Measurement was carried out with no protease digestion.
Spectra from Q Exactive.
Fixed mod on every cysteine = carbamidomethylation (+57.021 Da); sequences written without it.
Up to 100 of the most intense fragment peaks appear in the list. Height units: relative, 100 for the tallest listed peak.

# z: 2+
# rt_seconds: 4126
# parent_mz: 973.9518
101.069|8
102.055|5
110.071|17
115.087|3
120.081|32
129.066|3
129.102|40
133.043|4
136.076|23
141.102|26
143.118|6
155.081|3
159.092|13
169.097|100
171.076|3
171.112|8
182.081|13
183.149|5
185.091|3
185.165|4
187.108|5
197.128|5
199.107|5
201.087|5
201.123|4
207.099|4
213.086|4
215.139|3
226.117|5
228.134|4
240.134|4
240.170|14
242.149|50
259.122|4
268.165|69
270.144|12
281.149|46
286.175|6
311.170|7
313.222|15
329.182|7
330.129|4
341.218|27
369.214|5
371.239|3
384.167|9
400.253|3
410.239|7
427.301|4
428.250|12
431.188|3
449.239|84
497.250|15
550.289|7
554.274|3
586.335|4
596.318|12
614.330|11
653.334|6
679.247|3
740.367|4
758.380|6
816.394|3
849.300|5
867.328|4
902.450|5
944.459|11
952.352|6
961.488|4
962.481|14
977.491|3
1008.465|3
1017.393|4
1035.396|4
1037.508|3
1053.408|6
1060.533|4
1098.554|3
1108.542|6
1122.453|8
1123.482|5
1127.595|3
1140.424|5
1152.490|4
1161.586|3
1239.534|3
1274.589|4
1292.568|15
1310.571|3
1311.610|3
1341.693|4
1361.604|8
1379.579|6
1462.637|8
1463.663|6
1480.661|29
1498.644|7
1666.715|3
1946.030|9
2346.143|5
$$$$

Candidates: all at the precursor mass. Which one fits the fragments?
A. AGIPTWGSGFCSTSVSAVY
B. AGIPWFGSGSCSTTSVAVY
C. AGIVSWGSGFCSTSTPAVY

C; AGIVSWGSGFCSTSTPAVY.

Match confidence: very strong, 99%
Assignments: 101.07 [a2], 120.08 [immonium F], 129.07 [b2], 133.04 [immonium C(cam)], 136.08 [immonium Y], 141.10 [int. PA-CO], 143.12 [int. GI-CO], 159.09 [immonium W], 169.10 [int. PA], 171.11 [int. GI], 182.08 [y1], 187.11 [int. VS], 199.11 [int. TP], 242.15 [b3], 268.17 [int. PAV], 270.14 [int. TPA], 281.15 [y2], 313.22 [a4], 341.22 [b4], 369.21 [int. TPAV], 400.25 [a5], 410.24 [b5-H2O], 428.25 [b5], 449.24 [y4], 550.29 [y5], 586.34 [a6], 596.32 [b6-H2O], 614.33 [b6], 653.33 [b7-H2O], 740.37 [b8-H2O], 758.38 [b8], 944.46 [b10-H2O], 962.48 [b10], 1292.57 [b13-H2O], 1310.57 [b13], 1480.66 [b15-H2O], 1498.64 [b15]